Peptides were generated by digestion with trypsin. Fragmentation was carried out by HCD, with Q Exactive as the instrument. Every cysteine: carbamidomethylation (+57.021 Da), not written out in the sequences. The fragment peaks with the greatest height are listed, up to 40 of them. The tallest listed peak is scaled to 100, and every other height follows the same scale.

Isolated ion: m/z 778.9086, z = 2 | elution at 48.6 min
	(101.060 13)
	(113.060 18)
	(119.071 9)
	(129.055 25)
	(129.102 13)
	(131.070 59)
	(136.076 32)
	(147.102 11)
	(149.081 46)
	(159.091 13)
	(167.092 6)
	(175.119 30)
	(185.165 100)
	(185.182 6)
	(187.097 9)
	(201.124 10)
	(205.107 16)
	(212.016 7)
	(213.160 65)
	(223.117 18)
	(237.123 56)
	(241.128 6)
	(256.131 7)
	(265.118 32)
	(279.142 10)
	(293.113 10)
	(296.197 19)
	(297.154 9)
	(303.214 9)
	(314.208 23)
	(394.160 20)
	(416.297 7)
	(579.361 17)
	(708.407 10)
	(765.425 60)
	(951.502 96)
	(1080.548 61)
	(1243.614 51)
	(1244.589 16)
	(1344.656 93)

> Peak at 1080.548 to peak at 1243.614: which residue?
Subtraction gives 163.066, which matches the residue mass of tyrosine (Y) (163.063).

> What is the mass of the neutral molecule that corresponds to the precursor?
Multiplying (m/z − 1.00728) by 2 gives a neutral mass of 1555.803 Da.

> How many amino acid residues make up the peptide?
12 residues.

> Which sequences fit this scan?
IVTYEWGEYIKR 99%

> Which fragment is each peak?
185.165: a(2)
951.502: y(7)
1344.656: y(10)
213.160: b(2)
1080.548: y(8)
765.425: y(6)
237.123: TY-CO internal
1243.614: y(9)
265.118: TY internal
136.076: immonium Y
175.119: y(1)
314.208: b(3)
394.160: TYE internal
296.197: b(3)-H2O
579.361: y(4)
159.091: immonium W
201.124: VT internal
293.113: YE internal
708.407: y(5)
303.214: y(2)
416.297: y(3)

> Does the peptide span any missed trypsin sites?
1 missed, following K11.